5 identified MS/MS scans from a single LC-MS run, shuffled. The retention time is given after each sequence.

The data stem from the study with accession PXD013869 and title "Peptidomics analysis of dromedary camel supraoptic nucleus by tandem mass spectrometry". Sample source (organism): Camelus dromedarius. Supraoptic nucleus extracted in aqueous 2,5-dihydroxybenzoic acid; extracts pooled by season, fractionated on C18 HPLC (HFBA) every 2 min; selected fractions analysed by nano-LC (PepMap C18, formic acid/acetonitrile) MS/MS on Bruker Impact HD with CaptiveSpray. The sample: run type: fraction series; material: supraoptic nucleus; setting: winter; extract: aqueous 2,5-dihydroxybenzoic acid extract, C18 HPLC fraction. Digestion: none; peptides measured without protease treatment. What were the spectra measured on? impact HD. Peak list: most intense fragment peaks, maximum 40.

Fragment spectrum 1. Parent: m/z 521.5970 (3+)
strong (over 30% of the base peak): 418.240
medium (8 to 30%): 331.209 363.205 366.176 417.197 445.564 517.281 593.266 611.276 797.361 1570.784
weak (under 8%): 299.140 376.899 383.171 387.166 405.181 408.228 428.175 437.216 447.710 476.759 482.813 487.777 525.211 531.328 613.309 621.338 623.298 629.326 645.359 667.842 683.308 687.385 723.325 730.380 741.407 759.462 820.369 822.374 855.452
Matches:
- LDHASSPNKRFYQ - 99%
Explained peaks: 366.176 -> b3 | 383.171 -> internal HASS | 437.216 -> b4 | 476.759 -> y7 2+ | 593.266 -> b6-H2O | 611.276 -> b6 | 613.309 -> y4 | 667.842 -> y11 2+ | 741.407 -> y5 | 822.374 -> b8 | 855.452 -> y6
RT (min): 21.5

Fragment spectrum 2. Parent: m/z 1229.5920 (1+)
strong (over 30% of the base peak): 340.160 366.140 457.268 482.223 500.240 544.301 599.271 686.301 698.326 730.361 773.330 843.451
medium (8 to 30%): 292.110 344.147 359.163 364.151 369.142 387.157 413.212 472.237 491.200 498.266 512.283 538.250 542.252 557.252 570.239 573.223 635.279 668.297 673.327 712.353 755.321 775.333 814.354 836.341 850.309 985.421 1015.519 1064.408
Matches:
- EDAALGESPDLL - 99%
Explained peaks: 387.157 -> b4 | 457.268 -> y4 | 500.240 -> b5 | 544.301 -> y5 | 557.252 -> b6 | 668.297 -> b7-H2O | 673.327 -> y6 | 686.301 -> b7 | 712.353 -> y7-H2O | 730.361 -> y7 | 755.321 -> b8-H2O | 773.330 -> b8 | 843.451 -> y8 | 985.421 -> b10
RT (min): 58.8

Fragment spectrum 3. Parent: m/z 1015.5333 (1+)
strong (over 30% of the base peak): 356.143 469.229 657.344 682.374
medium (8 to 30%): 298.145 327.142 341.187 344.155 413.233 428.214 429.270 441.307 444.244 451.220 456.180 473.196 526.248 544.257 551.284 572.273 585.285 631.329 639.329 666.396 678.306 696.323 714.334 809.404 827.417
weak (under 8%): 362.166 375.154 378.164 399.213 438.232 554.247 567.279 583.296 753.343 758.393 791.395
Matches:
- GISTPEELGL - 98%
Explained peaks: 356.143 -> internal PEE | 438.232 -> b5-H2O | 469.229 -> internal PEEL | 526.248 -> internal PEELG | 567.279 -> b6-H2O | 585.285 -> b6 | 639.329 -> y6-H2O | 657.344 -> y6 | 696.323 -> b7-H2O | 714.334 -> b7 | 758.393 -> y7 | 809.404 -> b8-H2O | 827.417 -> b8
RT (min): 58.3

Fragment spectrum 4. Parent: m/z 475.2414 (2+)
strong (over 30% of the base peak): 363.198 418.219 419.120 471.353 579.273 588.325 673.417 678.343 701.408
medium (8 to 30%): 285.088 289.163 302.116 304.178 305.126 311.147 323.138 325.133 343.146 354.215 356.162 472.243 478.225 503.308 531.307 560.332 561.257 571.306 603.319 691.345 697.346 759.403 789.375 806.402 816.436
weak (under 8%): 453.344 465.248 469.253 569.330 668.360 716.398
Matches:
- FRNIGLDD - 98%
Explained peaks: 304.178 -> b2 | 418.219 -> b3 | 503.308 -> a4 | 531.307 -> b4 | 560.332 -> a5 | 588.325 -> b5 | 673.417 -> a6 | 701.408 -> b6 | 816.436 -> b7
RT (min): 36.4

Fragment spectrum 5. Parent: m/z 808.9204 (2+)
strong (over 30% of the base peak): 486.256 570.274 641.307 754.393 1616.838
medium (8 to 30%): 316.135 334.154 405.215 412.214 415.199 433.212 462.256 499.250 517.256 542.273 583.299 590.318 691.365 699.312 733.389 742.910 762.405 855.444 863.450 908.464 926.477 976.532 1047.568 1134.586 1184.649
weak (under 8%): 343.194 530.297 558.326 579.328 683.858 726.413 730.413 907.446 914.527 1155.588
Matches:
- MTTVHAITATQKTVD - 99%
Explained peaks: 316.135 -> b3-H2O | 405.215 -> a4 | 415.199 -> b4-H2O | 433.212 -> b4 | 462.256 -> y4 | 570.274 -> b5 | 590.318 -> y5 | 641.307 -> b6 | 683.858 -> b13-H2O 2+ | 691.365 -> y6 | 733.389 -> b14-H2O 2+ | 754.393 -> b7 | 762.405 -> y7 | 855.444 -> b8 | 863.450 -> y8 | 908.464 -> b9-H2O | 926.477 -> b9 | 976.532 -> y9 | 1047.568 -> y10 | 1155.588 -> b11 | 1184.649 -> y11 | 1616.838 -> precursor
RT (min): 30.3